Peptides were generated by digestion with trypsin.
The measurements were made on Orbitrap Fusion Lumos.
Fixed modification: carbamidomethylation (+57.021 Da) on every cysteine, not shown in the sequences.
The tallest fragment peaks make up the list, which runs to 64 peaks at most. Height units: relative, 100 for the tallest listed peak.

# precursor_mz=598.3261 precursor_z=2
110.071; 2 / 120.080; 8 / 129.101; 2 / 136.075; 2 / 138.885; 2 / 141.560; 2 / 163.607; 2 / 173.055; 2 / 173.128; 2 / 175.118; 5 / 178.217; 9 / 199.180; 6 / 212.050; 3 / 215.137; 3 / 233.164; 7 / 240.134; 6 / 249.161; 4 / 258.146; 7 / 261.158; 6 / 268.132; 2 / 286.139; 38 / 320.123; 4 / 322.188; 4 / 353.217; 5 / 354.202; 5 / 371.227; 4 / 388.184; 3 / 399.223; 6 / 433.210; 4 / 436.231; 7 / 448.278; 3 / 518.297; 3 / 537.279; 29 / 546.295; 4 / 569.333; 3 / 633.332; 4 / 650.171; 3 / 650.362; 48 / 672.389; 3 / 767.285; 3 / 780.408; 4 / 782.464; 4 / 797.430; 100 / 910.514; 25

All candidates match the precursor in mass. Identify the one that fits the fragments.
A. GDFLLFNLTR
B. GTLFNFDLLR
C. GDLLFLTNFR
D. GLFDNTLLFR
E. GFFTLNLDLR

The answer is C, GDLLFLTNFR. Counting the matched b and y ions gives 6 for A, 1 for B, 11 for C, 3 for D and 1 for E.

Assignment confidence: 0.99
What each peak is: y6 = 797.43; y5 = 650.36; b3 = 286.14; y4 = 537.28; y7 = 910.51; immonium F = 120.08; internal-LF-CO = 233.16; a3 = 258.15; y3 = 436.23; internal-LF = 261.16; b4 = 399.22; y1 = 175.12; y6-NH3 = 780.41; y5-NH3 = 633.33; a4 = 371.23; b5 = 546.30; y2 = 322.19; internal-LT = 215.14; a5 = 518.30; b3-H2O = 268.13; b2 = 173.06